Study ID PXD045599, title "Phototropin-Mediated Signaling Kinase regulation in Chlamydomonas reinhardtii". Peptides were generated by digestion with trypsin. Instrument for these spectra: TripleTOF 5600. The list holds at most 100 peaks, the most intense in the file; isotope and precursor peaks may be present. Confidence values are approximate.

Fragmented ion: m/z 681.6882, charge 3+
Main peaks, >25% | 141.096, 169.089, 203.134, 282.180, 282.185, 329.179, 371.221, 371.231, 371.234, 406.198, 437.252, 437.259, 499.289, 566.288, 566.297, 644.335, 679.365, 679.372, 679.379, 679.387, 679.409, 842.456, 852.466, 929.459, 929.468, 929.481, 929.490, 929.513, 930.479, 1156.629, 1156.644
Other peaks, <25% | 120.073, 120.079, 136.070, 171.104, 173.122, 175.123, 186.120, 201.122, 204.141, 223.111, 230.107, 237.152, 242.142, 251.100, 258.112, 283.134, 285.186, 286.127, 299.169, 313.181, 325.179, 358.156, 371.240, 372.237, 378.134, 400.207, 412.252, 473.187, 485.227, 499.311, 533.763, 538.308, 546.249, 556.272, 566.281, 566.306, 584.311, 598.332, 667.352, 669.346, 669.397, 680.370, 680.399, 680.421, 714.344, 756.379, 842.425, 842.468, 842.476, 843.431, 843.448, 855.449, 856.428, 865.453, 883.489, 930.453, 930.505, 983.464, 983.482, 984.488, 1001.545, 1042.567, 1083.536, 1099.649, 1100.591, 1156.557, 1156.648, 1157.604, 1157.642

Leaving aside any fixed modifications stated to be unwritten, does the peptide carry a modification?
None.

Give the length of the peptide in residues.
20 residues in total.

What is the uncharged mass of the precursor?
2042.043 Da, obtained as 3 × (m/z − 1.00728).

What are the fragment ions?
[(201.122, "b2"), (329.179, "b4"), (437.252, "y3"), (499.289, "b6"), (538.308, "b7-H2O"), (566.297, "y4"), (644.335, "y11^2"), (667.352, "b8-H2O"), (679.379, "y5"), (756.379, "b9"), (842.456, "y6"), (929.468, "y7"), (983.464, "b12-H2O"), (1042.567, "y8")]

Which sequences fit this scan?
SLAGAVGEAMGGLSYLEYVR, 99%